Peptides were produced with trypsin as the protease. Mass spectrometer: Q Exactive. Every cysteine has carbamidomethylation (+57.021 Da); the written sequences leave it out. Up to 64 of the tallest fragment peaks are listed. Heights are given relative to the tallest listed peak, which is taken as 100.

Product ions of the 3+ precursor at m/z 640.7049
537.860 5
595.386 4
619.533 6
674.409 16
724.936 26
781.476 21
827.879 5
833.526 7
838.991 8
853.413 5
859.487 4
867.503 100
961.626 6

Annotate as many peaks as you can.
833.53 = y7; 961.63 = y8 +K; 537.86 = y9²⁺ +L; 595.39 = y10²⁺ +D; 674.41 = y12²⁺ +SA; 724.94 = y13²⁺ +T; 781.48 = y14²⁺ +L; 838.99 = y15²⁺ +D; 867.50 = y16²⁺ +G

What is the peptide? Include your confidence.
SVGDLTSADLKGKKVFVR (very high)

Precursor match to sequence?
+4.6 ppm, based on a calculated m/z of 640.7019.

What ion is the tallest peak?
What appears at m/z 867.503 is y16²⁺, namely the last 16 residues (GDLTSADLKGKKVFVR), charge 2+.

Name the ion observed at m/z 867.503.
The peak at m/z 867.503 is y16²⁺: the last 16 residues (GDLTSADLKGKKVFVR), charge 2+.

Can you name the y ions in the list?
y7, y8, y9, y10, y12, y13, y14, y15 and y16.